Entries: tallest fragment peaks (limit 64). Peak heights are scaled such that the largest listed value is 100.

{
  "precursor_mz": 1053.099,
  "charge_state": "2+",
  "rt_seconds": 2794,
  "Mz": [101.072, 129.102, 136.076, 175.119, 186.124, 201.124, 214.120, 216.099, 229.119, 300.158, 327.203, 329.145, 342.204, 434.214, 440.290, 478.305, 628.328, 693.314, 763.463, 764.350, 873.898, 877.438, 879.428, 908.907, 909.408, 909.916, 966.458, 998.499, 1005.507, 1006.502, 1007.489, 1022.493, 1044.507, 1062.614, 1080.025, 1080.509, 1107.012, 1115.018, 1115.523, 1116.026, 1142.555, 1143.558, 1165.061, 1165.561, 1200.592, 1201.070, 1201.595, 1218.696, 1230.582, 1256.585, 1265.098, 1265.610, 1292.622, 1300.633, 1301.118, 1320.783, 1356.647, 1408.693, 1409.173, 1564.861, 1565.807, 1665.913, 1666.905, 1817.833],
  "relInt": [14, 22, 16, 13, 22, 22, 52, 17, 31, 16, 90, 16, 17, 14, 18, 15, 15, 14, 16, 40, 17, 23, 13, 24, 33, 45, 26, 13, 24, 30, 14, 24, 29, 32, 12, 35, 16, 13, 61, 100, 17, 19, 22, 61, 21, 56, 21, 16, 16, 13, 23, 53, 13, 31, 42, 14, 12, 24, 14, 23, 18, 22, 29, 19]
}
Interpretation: NVLITGTSTGVGLETAILFAK
How sure: 0.90
Not ruled out: n/a
Molecular formula: C95H161N23O30
Calculated monoisotopic mass: 2104.1780 Da
Protein: Short-chain dehydrogenase/reductase SDR (Celly_1429, F0RHZ2)
Residues: 14-34
Taxon: Cellulophaga lytica
Neutral mass: 2104.183 Da
Interpreted peaks:
478.305	y4
763.463	y7
1062.614	y10
1218.696	y12
1564.861	y16
1665.913	y17
214.120	b2
327.203	b3
440.290	b4
129.102	y1-H2O
201.124	y2-NH3
186.124	a2
1666.905	y17 isotope
Probable second peptide in the scan: LDLSQAEAVADLIASDNEASHQIAMQQMR/3 at m/z 1052.51, with y1 175.119, b2 229.119, b3 342.204, b6 628.328, y5 693.314, y7 877.438, y9 1142.555, y11 1300.633

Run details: The study's record names Cellulophaga lytica and Pseudosulfitobacter pseudonitzschiae. Experimental condition: material: cells from agar colonies; medium: RMAR agar (1.2% agar). The digestion used trypsin. MS/MS on Orbitrap Exploris 480, fragmentation by HCD.